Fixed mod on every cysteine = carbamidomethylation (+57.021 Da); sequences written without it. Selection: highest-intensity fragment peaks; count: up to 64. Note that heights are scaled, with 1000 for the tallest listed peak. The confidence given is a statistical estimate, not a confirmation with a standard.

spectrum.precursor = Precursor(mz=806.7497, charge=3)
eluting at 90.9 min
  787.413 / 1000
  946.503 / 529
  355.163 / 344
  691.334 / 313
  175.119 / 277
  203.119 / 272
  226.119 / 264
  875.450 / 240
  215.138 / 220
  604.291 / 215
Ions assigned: 226.119 internal PQ, 355.163 internal PQE, 604.291 y6+, 691.334 y7+, 787.413 b7+, 875.450 y9+
Plausible peptides:
- M(ox)VGRVEVPQEAFIAALSGDVEGK, probability 60%
- another sequence or form, probability 40%
Neutral mass: 2417.227 Da

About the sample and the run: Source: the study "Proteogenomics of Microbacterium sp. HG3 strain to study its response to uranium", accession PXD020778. Species sampled: Microbacterium sp. Sample conditions: strain: HG3. Protease: trypsin. The data come from Q Exactive HF.